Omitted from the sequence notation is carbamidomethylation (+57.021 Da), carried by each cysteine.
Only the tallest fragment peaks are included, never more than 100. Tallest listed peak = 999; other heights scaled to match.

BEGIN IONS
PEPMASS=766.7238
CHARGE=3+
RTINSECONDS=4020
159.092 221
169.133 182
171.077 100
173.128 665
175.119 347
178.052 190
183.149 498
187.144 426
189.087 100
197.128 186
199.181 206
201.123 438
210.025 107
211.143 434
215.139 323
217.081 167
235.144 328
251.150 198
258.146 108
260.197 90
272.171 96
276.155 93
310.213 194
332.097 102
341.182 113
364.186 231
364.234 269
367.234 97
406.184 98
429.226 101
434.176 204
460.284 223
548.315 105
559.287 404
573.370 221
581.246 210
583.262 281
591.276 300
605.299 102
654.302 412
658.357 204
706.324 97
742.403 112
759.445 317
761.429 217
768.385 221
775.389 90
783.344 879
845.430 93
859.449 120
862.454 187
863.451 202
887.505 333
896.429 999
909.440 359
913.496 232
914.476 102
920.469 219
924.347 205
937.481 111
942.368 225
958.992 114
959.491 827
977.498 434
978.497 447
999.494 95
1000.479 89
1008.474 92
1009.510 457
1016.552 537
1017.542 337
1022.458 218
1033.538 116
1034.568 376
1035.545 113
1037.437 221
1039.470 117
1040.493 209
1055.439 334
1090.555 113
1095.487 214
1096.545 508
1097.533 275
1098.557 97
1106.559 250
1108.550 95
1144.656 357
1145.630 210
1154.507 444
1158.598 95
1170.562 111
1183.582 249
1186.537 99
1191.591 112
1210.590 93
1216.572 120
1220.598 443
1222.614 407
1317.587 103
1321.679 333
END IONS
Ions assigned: y1 +R at 175.119; y4 +LTA at 460.284; y5 +I at 573.370; y6 +W at 759.445; y7 +Q at 887.505; y8 +E at 1016.552; y9 +K at 1144.656; y15^2 at 859.449; b4 at 434.176; b5 +F at 581.246; b9 at 942.368; b10 +L at 1055.439; b11 +V at 1154.507; b13^2 +KE at 706.324; y13-NH3^2 at 742.403; b9-H2O at 924.347; b10-H2O at 1037.437; a4 at 406.184; imm W at 159.092
Candidate peptides:
  [Gln->pyro-Glu]-QGQHFCGGSLVKEQWILTAR (prob. 99%)
PTMs: cyclisation to pyroglutamate on the N-terminus
Molecular formula: C102H156N30O29S
Cleavages seen: 11 of 19
Protein's organism: Homo sapiens
Precursor neutral mass: 2297.150 Da
Residues the ladder does not order: Q1-H4, C6-S9, L17-A19

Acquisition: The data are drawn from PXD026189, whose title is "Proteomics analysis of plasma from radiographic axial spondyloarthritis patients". The sample comes from Homo sapiens. Conditions of this sample: material: depleted plasma; treatment: adalimumab; clinical group: axial spondyloarthritis, non-responder. The sample was digested using trypsin. For these measurements the instrument was Q Exactive HF.